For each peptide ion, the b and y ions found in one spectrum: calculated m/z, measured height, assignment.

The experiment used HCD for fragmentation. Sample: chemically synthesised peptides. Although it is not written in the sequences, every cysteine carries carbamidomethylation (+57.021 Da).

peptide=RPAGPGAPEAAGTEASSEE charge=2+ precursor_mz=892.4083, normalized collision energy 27
[148.060]=10 [y1]
[254.161]=14 [b2]
[277.103]=23 [y2]
[325.198]=13 [b3]
[364.135]=29 [y3]
[382.220]=11 [b4]
[417.217]=2 [b9^2+]
[451.167]=34 [y4]
[452.735]=7 [b10^2+]
[479.272]=2 [b5]
[488.254]=9 [b11^2+]
[516.765]=14 [b12^2+]
[522.204]=27 [y5]
[536.294]=6 [b6]
[567.289]=32 [b13^2+]
[607.331]=97 [b7]
[631.810]=63 [b14^2+]
[651.247]=12 [y6]
[667.328]=100 [b15^2+]
[704.384]=3 [b8]
[710.844]=55 [b16^2+]
[752.294]=5 [y7]
[754.360]=15 [b17^2+]
[809.316]=16 [y8]
[818.882]=27 [b18^2+]
[833.426]=38 [b9]
[880.353]=13 [y9]
[904.464]=51 [b10]
[951.390]=8 [y10]
[975.501]=74 [b11]
[1032.522]=25 [b12]
[1133.570]=33 [b13]
[1177.485]=32 [y12]
[1262.612]=47 [b14]
[1333.650]=51 [b15]
[1420.682]=26 [b16]
[1459.618]=3 [y16]
[1507.714]=11 [b17]
[1530.655]=2 [y17]

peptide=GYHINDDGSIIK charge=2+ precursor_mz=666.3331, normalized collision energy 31
[147.113]=33 [y1]
[260.197]=26 [y2]
[358.151]=96 [b3]
[373.281]=5 [y3]
[471.235]=17 [b4]
[517.334]=20 [y5]
[556.291]=100 [y10^2+]
[585.278]=6 [b5]
[632.361]=9 [y6]
[637.822]=7 [y11^2+]
[700.305]=6 [b6]
[747.388]=9 [y7]
[815.332]=6 [b7]
[861.431]=63 [y8]
[959.385]=21 [b9]
[974.515]=52 [y9]
[1072.469]=19 [b10]
[1111.574]=9 [y10]
[1185.553]=8 [b11]

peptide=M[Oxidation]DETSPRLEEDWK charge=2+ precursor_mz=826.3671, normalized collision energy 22
[147.113]=9 [y1]
[333.192]=100 [y2]
[448.219]=3 [y3]
[577.262]=4 [y4]
[630.815]=3 [y10^2+]
[660.275]=3 [b11^2+]
[695.336]=41 [y11^2+]
[753.314]=8 [b12^2+]
[1072.542]=7 [y8]
[1075.472]=3 [b9]
[1204.515]=4 [b10]
[1319.542]=96 [b11]
[1505.621]=11 [b12]

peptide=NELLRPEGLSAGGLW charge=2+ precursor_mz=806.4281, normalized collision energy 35
[205.097]=100 [y1]
[244.093]=67 [b2]
[318.181]=29 [y2]
[357.177]=56 [b3]
[375.203]=1 [y3]
[432.224]=2 [y4]
[455.243]=2 [b8^2+]
[470.261]=6 [b4]
[503.261]=3 [y5]
[511.785]=6 [b9^2+]
[555.301]=10 [b10^2+]
[590.293]=1 [y6]
[590.820]=2 [b11^2+]
[619.330]=4 [b12^2+]
[626.362]=53 [b5]
[647.841]=2 [b13^2+]
[723.415]=2 [b6]
[760.399]=1 [y8]
[852.457]=23 [b7]
[909.479]=19 [b8]
[986.494]=4 [y10]
[1022.563]=22 [b9]
[1109.595]=18 [b10]
[1142.595]=13 [y11]
[1180.632]=10 [b11]
[1237.654]=12 [b12]
[1255.679]=11 [y12]
[1294.675]=77 [b13]
[1368.763]=6 [y13]
[1407.759]=10 [b14]

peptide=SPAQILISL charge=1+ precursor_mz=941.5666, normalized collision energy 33
[132.102]=1 [y1]
[185.092]=11 [b2]
[219.134]=3 [y2]
[256.129]=17 [b3]
[332.218]=1 [y3]
[384.188]=100 [b4]
[445.302]=1 [y4]
[497.272]=72 [b5]
[610.356]=45 [b6]
[723.440]=6 [b7]
[810.472]=1 [b8]

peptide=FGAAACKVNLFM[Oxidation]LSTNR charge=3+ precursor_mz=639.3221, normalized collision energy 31
[175.119]=11 [y1]
[205.097]=100 [b2]
[276.134]=63 [b3]
[289.162]=4 [y2]
[347.171]=14 [b4]
[369.184]=6 [y6^2+]
[390.210]=23 [y3]
[418.208]=7 [b5]
[442.718]=6 [y7^2+]
[460.226]=7 [b9^2+]
[477.242]=67 [y4]
[516.768]=5 [b10^2+]
[578.239]=4 [b6]
[590.326]=72 [y5]
[669.864]=10 [y11^2+]
[706.334]=4 [b7]
[737.361]=54 [y6]
[749.879]=20 [y12^2+]
[785.397]=26 [y13^2+]
[805.403]=8 [b8]
[820.916]=22 [y14^2+]
[856.435]=13 [y15^2+]
[884.429]=38 [y7]
[884.945]=28 [y16^2+]
[919.445]=16 [b9]
[997.514]=10 [y8]
[1032.530]=13 [b10]
[1111.556]=28 [y9]
[1179.598]=2 [b11]
[1210.625]=21 [y10]
[1338.720]=4 [y11]

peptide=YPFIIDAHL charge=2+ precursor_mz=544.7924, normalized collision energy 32
[132.102]=10 [y1]
[261.123]=35 [b2]
[269.161]=61 [y2]
[340.198]=42 [y3]
[408.192]=20 [b3]
[455.225]=35 [y4]
[463.261]=100 [y8^2+]
[479.245]=5 [b8^2+]
[521.276]=7 [b4]
[568.309]=85 [y5]
[681.393]=91 [y6]
[749.387]=7 [b6]
[820.424]=7 [b7]
[828.461]=100 [y7]
[925.514]=24 [y8]

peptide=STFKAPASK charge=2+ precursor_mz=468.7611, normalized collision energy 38
[147.113]=55 [y1]
[189.087]=53 [b2]
[234.145]=100 [y2]
[305.182]=5 [y3]
[352.192]=3 [b7^2+]
[374.721]=4 [y7^2+]
[402.235]=40 [y4]
[473.272]=27 [y5]
[535.287]=8 [b5]
[601.367]=14 [y6]

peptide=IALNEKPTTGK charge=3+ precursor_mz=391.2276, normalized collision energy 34
[147.113]=55 [y1]
[185.128]=38 [b2]
[204.134]=24 [y2]
[305.182]=19 [y3]
[380.714]=11 [y7^2+]
[406.230]=12 [y4]
[437.735]=29 [y8^2+]
[494.277]=29 [y9^2+]
[503.282]=100 [y5]
[529.796]=20 [y10^2+]
[631.377]=25 [y6]
[760.420]=18 [y7]
[874.463]=39 [y8]

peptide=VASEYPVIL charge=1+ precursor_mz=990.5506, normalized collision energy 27
[171.113]=1 [b2]
[245.186]=13 [y2]
[258.145]=1 [b3]
[387.187]=9 [b4]
[441.307]=100 [y4]
[550.251]=24 [b5]
[604.370]=17 [y5]
[647.304]=14 [b6]
[733.413]=1 [y6]
[746.372]=24 [b7]
[820.445]=1 [y7]
[859.456]=29 [b8]

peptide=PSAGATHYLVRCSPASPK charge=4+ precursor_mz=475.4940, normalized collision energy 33
[147.113]=22 [y1]
[185.092]=28 [b2]
[244.166]=92 [y2]
[256.129]=10 [b3]
[311.651]=25 [b7^2+]
[313.151]=5 [b4]
[331.198]=15 [y3]
[384.188]=9 [b5]
[393.182]=10 [b8^2+]
[449.725]=3 [b9^2+]
[451.729]=5 [y8^2+]
[467.563]=27 [b13^3+]
[472.247]=32 [y12^3+]
[485.235]=9 [b6]
[499.287]=11 [y5]
[499.914]=6 [b14^3+]
[501.263]=16 [y9^2+]
[505.929]=14 [y13^3+]
[523.593]=20 [b15^3+]
[529.608]=11 [y14^3+]
[548.616]=58 [y15^3+]
[552.603]=10 [b16^3+]
[557.805]=46 [y10^2+]
[572.295]=75 [y16^3+]
[601.305]=96 [y17^3+]
[622.294]=11 [b7]
[639.337]=100 [y11^2+]
[657.325]=11 [b12^2+]
[700.841]=24 [b13^2+]
[707.867]=48 [y12^2+]
[746.350]=20 [y7]
[758.390]=40 [y13^2+]
[784.886]=19 [b15^2+]
[793.909]=16 [y14^2+]
[822.420]=61 [y15^2+]
[857.938]=8 [y16^2+]
[1114.604]=4 [y10]
[1400.674]=3 [b13]

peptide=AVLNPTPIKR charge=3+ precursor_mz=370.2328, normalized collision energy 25
[171.113]=65 [b2]
[175.119]=8 [y1]
[257.179]=13 [y4^2+]
[284.197]=4 [b3]
[303.214]=2 [y2]
[307.703]=6 [y5^2+]
[356.229]=100 [y6^2+]
[398.240]=3 [b4]
[413.251]=52 [y7^2+]
[416.298]=2 [y3]
[469.793]=39 [y8^2+]
[495.293]=1 [b5]
[513.351]=93 [y4]
[519.327]=5 [y9^2+]
[614.398]=10 [y5]
[711.451]=100 [y6]
[825.494]=5 [y7]